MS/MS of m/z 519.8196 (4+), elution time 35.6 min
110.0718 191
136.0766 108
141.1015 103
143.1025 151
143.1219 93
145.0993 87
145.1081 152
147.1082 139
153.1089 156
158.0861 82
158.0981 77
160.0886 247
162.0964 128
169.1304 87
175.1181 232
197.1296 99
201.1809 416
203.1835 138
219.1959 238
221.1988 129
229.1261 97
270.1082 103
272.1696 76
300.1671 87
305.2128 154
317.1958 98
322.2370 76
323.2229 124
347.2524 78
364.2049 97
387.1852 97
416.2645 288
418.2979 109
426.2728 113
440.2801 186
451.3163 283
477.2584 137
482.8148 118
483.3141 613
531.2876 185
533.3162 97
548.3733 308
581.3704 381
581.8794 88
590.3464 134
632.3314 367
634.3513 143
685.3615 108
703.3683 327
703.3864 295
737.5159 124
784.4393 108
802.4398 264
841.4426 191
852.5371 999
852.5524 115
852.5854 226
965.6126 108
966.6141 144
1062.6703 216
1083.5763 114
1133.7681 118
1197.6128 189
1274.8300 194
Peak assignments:
* 175.1181 = y1 +R
* 317.1958 = y3 +AA
* 416.2645 = y4 +V
* 531.2876 = y5 +D
* 632.3314 = y6 +T
* 703.3683 = y7 +A
* 802.4398 = y8 +V
* 737.5159 = b1 +(+304.21)-K(+304.21)
* 852.5371 = b2 +D
* 965.6126 = b3 +I
* 483.3141 = b3++
* 1062.6703 = b4 +P
* 581.3704 = b5++ +V
* 1274.8300 = b6 +L
* 229.1261 = y2-NH3
* 300.1671 = y3-NH3
* 685.3615 = y7-H2O
* 784.4393 = y8-H2O
* 197.1296 = int. PV
* 387.1852 = int. VATD
* 305.2128 = intact tag
Leading candidate: (+304.21)-K(+304.21)DIPVLVATDVAAR - 0.99
Modified residues: an iTRAQ 8-plex tag on the N-terminus and an iTRAQ 8-plex tag on K1; Calculated mass: 2075.2564 Da; Precursor error: -3.4 ppm; Bond coverage: 12 of 13; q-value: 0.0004; Protein: ATP-dependent RNA helicase DDX42 (Ddx42, Q810A7); Position in protein: 547-560; Residues whose order the peaks leave open: none

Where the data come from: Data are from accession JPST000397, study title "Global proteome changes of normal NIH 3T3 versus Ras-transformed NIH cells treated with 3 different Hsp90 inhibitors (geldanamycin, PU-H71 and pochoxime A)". The sample was obtained from Mus musculus. The sample: material: cultured fibroblast cells; time: 24 h treatment; medium: DMEM with 10% fetal bovine serum; mixed in run: normal NIH-3T3 and Ras-transformed NIH-3T3 cells treated with vehicle (DMSO), geldanamycin, PU-H71 or pochoxime A. Digestion protease: trypsin. Acquisition instrument: TripleTOF 5600.